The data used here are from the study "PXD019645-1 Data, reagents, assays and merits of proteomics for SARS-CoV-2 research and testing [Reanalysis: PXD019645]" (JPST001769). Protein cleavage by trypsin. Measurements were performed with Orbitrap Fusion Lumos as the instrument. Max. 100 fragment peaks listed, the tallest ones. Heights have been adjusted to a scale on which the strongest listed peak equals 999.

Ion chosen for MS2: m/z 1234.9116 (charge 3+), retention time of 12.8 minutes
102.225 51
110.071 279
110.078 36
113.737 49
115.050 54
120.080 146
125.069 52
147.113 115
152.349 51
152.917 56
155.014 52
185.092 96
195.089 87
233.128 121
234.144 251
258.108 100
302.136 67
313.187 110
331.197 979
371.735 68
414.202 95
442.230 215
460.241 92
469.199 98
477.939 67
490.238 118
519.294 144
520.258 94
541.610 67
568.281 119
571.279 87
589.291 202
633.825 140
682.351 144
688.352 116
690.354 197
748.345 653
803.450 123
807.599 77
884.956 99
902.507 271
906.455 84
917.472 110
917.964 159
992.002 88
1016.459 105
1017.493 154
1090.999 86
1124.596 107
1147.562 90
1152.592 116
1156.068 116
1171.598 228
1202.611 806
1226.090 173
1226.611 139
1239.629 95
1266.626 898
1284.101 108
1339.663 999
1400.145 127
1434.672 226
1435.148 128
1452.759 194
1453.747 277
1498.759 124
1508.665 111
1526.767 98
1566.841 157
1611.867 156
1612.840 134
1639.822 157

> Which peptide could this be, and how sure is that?
NGSFWRPPPLNPYLHGMSEEQETEAFVEEPSK, 99%

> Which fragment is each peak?
  110.07 immonium H
  120.08 immonium F
  147.11 y1
  185.09 internal PS
  195.09 internal HG
  234.14 y2
  258.11 internal EQ
  302.14 internal TEA
  313.19 y3-H2O
  331.20 y3
  414.20 b7-H2O^2
  442.23 y4-H2O
  460.24 y4
  519.29 internal PPPLN
  520.26 b9^2
  568.28 b10-NH3^2
  571.28 y5-H2O
  589.29 y5
  633.83 b11^2
  682.35 b12^2
  688.35 y6
  748.35 b6
  906.46 y8
  917.47 b16^2
  1017.49 y9-H2O
  1091.00 b19^2
  1124.60 a10
  1152.59 b10
  1266.63 b11
  1284.10 b22^2
  1434.67 b25^2
  1498.76 a13
  1526.77 b13
  1639.82 b14

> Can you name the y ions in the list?
y1, y2, y3, y4, y5, y6 and y8.

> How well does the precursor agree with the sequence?
m/z calculated: 1234.9105. Resulting error: +0.9 ppm.

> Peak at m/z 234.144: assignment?
Peak m/z 234.144 -> y2: the last 2 residues (SK), charge 1+.